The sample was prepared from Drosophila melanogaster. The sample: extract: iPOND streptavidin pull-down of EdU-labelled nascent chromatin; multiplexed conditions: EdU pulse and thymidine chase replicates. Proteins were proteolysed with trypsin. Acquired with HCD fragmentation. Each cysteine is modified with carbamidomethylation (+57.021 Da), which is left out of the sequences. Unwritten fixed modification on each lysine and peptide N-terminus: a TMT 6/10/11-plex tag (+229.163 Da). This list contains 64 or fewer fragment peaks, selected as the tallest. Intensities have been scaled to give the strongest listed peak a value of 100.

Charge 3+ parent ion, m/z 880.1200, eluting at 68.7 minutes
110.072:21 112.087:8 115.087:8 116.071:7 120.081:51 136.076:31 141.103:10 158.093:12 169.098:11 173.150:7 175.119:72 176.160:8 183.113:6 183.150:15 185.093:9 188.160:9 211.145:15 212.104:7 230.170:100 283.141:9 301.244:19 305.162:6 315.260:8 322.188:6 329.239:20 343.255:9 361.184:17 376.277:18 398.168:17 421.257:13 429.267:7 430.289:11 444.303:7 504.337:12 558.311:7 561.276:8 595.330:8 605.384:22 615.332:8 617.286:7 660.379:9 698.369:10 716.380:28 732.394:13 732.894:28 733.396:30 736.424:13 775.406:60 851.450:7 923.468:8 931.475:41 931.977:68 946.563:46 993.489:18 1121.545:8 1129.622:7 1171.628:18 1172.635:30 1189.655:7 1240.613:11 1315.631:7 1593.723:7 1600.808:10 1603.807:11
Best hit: AQEGTYNQEEVDVPLMTQK, high
PTMs: only the fixed ones
Elemental formula: C108[13C]8H186N26[15N]2O39S
Backbone bonds with an ion: 12 of 18
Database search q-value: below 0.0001
From protein: Guanine nucleotide exchange factor MSS4 homolog (strat, Q9VLP3)
Species: Drosophila melanogaster
Measured neutral mass: 2637.338 Da
What each peak is:
136.076  imm Y
230.170  whole tag
376.277  y1
429.267  b2
504.337  y2
558.311  b3
605.384  y3
615.332  b4
698.369  b5-H2O
716.380  b5
736.424  y4
946.563  y6
993.489  b7
1121.545  b8
1593.723  b12